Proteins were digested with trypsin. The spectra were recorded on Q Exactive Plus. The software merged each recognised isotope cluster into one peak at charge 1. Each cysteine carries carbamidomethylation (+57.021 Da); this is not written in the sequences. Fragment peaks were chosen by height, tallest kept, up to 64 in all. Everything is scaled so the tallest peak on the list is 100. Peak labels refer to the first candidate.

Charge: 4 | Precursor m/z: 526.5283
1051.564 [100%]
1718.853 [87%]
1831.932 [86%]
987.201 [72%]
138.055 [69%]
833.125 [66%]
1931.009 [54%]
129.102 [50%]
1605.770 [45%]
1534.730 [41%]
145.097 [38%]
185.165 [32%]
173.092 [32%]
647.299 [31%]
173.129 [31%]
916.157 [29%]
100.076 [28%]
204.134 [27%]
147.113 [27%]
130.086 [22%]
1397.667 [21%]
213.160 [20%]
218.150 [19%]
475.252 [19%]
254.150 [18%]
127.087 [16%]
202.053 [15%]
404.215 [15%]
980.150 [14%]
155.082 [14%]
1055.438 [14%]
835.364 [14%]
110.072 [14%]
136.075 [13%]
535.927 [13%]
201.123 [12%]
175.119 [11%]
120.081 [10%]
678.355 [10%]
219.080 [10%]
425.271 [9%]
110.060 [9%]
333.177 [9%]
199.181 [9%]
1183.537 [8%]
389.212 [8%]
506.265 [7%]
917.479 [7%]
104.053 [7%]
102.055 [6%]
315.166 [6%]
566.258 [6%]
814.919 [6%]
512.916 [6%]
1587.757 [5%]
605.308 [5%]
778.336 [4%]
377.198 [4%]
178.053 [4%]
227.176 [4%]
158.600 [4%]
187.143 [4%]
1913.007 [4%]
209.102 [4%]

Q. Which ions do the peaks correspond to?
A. 147.113 (y_1), 204.134 (y_2), 333.177 (y_3), 404.215 (y_4), 475.252 (y_5), 647.299 (y_7), 778.336 (y_8), 835.364 (y_9), 1055.438 (y_11), 1183.537 (y_12), 1397.667 (y_14), 1534.730 (y_15), 1605.770 (y_16), 535.927 (y_16+++), 1718.853 (y_17), 1831.932 (y_18), 1931.009 (y_19), 173.092 (b_2), 814.919 (b_16++), 129.102 (y_1-H2O), 130.086 (y_1-NH3), 315.166 (y_3-H2O), 1587.757 (y_16-H2O), 1913.007 (y_19-H2O), 155.082 (b_2-H2O), 254.150 (b_3-H2O), 145.097 (a_2), 173.129 (internal TV-CO), 185.165 (internal VI-CO), 199.181 (internal IL-CO), 201.123 (internal TV), 209.102 (internal AH), 213.160 (internal VI), 227.176 (internal IL), 102.055 (E immonium), 104.053 (M immonium), 110.072 (H immonium), 136.075 (Y immonium)

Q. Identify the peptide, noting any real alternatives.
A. ATVILAHTIKGYGMGDAAEGK (confidence 99%)

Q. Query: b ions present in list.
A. b2 and b16.